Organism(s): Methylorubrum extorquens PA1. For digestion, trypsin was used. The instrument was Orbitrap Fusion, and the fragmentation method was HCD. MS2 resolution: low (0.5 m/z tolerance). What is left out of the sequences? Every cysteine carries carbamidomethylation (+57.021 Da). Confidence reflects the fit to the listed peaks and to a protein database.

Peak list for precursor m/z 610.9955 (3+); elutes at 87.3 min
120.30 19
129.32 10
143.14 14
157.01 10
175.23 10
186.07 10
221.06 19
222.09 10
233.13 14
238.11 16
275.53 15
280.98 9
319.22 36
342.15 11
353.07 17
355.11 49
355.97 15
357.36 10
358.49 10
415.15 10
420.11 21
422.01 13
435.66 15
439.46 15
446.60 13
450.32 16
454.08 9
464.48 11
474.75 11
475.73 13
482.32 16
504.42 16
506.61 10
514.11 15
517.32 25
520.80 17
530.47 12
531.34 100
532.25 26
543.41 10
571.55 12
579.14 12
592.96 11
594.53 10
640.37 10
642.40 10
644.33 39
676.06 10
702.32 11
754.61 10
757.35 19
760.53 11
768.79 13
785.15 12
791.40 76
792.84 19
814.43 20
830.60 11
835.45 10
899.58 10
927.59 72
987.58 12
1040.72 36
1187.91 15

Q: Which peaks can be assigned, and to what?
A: {"175.23": "y(1)", "319.22": "y(3)", "531.34": "y(5)", "644.33": "y(6)", "791.40": "y(7)", "642.40": "b(6)", "814.43": "b(8)", "927.59": "b(9)", "464.48": "b(9)^2", "1040.72": "b(10)", "520.80": "b(10)^2", "594.53": "b(11)^2", "757.35": "b(7) or b(14)^2", "532.25": "y(5) 13C"}

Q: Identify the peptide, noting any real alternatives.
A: GDRISLDGLLFLPDGSR
Estimated confidence: confident